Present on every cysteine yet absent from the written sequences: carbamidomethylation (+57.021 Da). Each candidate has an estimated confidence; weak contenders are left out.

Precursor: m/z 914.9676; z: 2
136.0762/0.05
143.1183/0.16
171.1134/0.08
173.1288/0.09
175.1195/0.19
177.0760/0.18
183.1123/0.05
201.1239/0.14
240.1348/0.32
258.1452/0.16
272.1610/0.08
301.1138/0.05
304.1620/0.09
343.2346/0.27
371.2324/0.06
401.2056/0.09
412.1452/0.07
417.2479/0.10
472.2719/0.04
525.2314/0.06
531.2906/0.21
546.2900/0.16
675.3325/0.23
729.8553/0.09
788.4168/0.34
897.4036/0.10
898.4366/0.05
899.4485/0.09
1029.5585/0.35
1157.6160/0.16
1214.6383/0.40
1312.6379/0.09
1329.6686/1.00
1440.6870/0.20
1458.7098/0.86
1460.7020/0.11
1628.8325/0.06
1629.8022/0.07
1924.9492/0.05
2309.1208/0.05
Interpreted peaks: 175.1195 y1 +R, 304.1620 y2 +E, 417.2479 y3 +I, 546.2900 y4 +E, 675.3325 y5 +E, 788.4168 y6 +L, 1029.5585 y8 +LQ, 1157.6160 y9 +Q, 1214.6383 y10 +G, 1329.6686 y11 +N(deam), 1458.7098 y12 +E, 729.8553 y12++, 201.1239 b2 +VT, 258.1452 b3 +G, 371.2324 b4 +I, 899.4485 y7-NH3, 1312.6379 y11-NH3, 183.1123 b2-H2O, 240.1348 b3-H2O, 173.1288 a2, 343.2346 a4, 143.1183 internal GI-CO, 171.1134 internal GI, 272.1610 internal TGI, 301.1138 internal N(deam)GQ, 401.2056 internal TGIE
Proposed peptide: VTGIEN(deam)GQLQLEEIER - near certain
Calculated monoisotopic mass: 1827.9214 Da
Precursor error: -0.4 ppm
Intensity explained: 81%
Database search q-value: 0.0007
Source protein: HTH-type transcriptional regulator MalT (malT, A0A7H8UD90)
Protein positions: 288-303
Species: Enterobacter cloacae
Neutral mass: 1827.921 Da

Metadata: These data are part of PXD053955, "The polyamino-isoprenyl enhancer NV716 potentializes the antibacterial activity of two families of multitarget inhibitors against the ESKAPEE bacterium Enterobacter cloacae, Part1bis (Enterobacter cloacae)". organism=Enterobacter cloacae. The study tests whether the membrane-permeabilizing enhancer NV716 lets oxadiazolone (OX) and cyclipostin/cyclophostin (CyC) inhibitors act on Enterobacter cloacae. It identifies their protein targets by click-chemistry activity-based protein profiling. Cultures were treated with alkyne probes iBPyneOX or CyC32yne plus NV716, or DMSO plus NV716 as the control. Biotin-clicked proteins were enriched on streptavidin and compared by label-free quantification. Conditions of this sample: strain: ATCC 23355; material: cell lysate; extract: streptavidin enrichment of click-labelled proteins. Enzyme used for proteolysis: trypsin. Which instrument? Q Exactive Plus. Fragment m/z values are singly charged equivalents where a charge could be assigned, and as recorded otherwise.